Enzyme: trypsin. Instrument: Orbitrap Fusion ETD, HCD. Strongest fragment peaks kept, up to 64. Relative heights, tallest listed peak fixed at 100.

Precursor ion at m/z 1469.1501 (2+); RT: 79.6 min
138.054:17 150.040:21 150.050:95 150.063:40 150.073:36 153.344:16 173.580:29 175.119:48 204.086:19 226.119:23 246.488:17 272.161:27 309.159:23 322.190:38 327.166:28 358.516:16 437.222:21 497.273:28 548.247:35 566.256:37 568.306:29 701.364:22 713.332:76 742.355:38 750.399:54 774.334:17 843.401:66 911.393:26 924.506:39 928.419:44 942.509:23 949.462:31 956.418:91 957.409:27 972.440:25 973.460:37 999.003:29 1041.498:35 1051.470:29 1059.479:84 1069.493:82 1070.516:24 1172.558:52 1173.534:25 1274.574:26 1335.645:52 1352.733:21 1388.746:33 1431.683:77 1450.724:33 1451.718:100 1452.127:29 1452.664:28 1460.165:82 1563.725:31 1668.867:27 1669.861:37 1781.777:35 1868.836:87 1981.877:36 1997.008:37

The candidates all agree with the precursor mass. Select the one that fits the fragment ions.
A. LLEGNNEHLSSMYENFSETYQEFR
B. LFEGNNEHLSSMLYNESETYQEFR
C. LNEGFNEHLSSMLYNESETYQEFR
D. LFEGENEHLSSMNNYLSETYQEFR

Option D.

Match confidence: 99%
Fragment matches:
175.119 → y1
322.190 → y2
742.355 → y5
843.401 → y6
972.440 → y7
1059.479 → y8
1172.558 → y9
1335.645 → y10
1563.725 → y12
1781.777 → y14
1868.836 → y15
1981.877 → y16
1274.574 → y21²⁺
956.418 → b8
1069.493 → b9
1051.470 → b9-H2O
928.419 → a8
1041.498 → a9
1460.165 → precursor-H2O²⁺